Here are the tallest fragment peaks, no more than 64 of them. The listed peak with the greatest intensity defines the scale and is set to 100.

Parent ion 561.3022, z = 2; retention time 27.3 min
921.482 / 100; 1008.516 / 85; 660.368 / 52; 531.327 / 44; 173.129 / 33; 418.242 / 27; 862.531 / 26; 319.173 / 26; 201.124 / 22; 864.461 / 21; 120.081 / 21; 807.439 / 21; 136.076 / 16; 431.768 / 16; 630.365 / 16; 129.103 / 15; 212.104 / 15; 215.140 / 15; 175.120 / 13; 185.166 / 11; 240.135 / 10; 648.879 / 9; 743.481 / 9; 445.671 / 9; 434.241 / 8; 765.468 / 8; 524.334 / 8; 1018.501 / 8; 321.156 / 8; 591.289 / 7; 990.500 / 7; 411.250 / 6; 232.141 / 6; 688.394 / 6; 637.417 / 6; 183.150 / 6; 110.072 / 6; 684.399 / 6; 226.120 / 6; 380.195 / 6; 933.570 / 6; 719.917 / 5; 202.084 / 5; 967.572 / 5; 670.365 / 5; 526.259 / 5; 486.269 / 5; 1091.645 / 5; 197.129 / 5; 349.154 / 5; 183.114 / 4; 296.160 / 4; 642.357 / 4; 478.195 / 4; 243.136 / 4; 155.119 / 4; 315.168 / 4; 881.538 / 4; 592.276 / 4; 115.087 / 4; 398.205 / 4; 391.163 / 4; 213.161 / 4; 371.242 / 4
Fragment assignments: 175.120 (y1), 232.141 (y2), 319.173 (y3), 418.242 (y4), 531.327 (y5), 660.368 (y6), 807.439 (y7), 864.461 (y8), 921.482 (y9), 1008.516 (y10), 201.124 (b2), 315.168 (b4), 642.357 (y6-H2O), 990.500 (y10-H2O), 183.114 (b2-H2O), 240.135 (b3-H2O), 173.129 (a2), 185.166 (int(LV-CO)), 202.084 (int(SGG)), 213.161 (int(LV)), 215.140 (int(EL-CO)), 243.136 (int(EL)), 349.154 (int(SGGF)), 391.163 (int(GGFE)), 120.081 (imm. F)
Candidate peptides:
- LSGGFELVSGR [99%]
PTMs: none | Formula: C49H80N14O16 | Mass error: +1.9 ppm | Intensity explained: 65% | Measured neutral mass: 1120.590 Da

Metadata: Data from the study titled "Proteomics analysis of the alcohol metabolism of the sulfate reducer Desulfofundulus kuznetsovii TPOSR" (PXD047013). The sample analysed here came from Desulfofundulus sp. TPOSR. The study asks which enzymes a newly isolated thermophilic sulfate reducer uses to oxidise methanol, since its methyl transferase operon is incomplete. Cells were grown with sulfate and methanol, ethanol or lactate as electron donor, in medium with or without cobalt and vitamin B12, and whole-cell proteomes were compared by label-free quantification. Sample details: strain: TPOSR (DSM 110707); genome: GCF_011393055.1; material: cells; treatment: lactate (20 mM) as electron donor; time: mid-exponential phase. Enzyme used for proteolysis: trypsin. Instrument: Orbitrap Exploris 480, HCD.